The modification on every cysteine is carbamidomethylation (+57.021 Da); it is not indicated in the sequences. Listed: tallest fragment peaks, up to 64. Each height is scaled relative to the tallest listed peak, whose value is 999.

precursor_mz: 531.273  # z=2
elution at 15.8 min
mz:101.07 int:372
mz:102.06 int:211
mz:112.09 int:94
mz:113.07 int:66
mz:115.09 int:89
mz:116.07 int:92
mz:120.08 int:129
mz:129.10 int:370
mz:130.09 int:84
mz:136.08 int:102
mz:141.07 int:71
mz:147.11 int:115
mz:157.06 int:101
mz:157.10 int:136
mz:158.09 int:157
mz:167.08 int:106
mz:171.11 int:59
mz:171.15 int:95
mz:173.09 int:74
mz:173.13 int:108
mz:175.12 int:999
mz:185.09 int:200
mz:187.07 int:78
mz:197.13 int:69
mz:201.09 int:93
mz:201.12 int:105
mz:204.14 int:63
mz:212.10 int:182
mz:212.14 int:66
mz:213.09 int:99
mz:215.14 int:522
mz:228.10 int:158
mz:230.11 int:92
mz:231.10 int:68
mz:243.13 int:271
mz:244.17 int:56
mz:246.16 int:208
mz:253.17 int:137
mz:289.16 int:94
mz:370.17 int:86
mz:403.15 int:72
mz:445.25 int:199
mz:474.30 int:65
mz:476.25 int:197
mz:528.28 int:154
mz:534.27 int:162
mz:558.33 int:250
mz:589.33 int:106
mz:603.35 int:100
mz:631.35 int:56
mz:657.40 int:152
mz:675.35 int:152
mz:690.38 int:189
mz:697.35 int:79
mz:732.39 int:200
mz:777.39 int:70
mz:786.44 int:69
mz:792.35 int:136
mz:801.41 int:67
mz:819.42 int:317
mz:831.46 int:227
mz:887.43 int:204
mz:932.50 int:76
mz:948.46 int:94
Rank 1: LEETITQ[Deamidated]AR, highly likely, 90%
Molecular formula: C44H76N12O18; Calculated monoisotopic mass: 1060.5401 Da; Matched intensity: 36%; Bonds covered: 7 of 8; From protein: Voltage-dependent calcium channel subunit alpha-2/delta-1 (CACNA2D1, P54289); Organism: Homo sapiens; Precursor neutral mass: 1060.531 Da
Peaks accounted for:
102.06	immonium E
112.09	immonium R-NH3
158.09	y1-NH3
175.12	y1
215.14	a2
230.11	y4-NH3^2
243.13	b2
246.16	y2
476.25	y4
589.33	y5
690.38	y6
801.41	y7-H2O
819.42	y7
948.46	y8

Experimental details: Derived from Homo sapiens. Brain homogenized in SDS buffer, ultracentrifuged; pellet solubilized in formic acid; reduced, alkylated, trypsin digested; ERLIC (amine column) fractionation into ~26 fractions; nano C18 LC on Q Exactive, data-dependent HCD top10. Sample conditions: run type: fraction series; material: post-mortem brain tissue; clinical group: dementia; fraction: ERLIC fraction 06. The digesting enzyme was trypsin. Note that fragmentation was by HCD.